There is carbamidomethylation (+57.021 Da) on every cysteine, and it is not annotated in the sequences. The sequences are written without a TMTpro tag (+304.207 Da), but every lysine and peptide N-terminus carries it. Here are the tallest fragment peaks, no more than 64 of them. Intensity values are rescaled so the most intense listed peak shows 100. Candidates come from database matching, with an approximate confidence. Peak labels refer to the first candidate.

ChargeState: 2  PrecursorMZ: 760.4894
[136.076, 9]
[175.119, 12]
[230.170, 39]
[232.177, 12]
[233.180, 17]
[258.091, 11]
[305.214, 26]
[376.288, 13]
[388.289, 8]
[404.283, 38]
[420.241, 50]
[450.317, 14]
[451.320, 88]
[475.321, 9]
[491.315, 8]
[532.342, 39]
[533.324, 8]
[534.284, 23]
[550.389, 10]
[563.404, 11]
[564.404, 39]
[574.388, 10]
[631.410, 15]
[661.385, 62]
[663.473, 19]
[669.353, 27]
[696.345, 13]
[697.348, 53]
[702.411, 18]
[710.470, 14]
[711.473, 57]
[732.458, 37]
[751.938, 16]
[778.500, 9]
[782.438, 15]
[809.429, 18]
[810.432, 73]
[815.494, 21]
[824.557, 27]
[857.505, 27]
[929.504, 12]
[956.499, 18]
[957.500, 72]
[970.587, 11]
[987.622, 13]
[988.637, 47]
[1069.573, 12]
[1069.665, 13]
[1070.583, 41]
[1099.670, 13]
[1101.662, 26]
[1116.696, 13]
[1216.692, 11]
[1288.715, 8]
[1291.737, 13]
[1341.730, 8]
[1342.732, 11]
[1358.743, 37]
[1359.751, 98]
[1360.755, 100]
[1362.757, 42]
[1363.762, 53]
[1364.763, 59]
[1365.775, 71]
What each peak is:
* 451.32 = y1
* 550.39 = y2
* 663.47 = y3
* 778.50 = y4
* 988.64 = y6
* 1116.70 = y7
* 404.28 = b1
* 532.34 = b2
* 857.51 = b5
* 970.59 = b6
* 1069.67 = b7
* 1099.67 = y7-NH3
* 376.29 = a1
* 305.21 = cleaved tag
Top hit: VQPLDLVK
Certainty: very high
Elemental formula: C58[13C]14H124N12[15N]4O18
Theoretical neutral mass: 1518.9631 Da
Mass error: +0.8 ppm
Share of listed intensity explained: 20%
Cleavages seen: 6 of 7
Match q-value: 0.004
Neutral mass: 1518.964 Da

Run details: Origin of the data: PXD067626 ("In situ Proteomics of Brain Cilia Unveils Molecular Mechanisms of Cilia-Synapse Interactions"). The material is from Mus musculus. Recorded for this sample: extract: streptavidin-enriched biotinylated proteins; fraction: fraction 8. The proteins had been digested by trypsin. Fragmentation mode: HCD.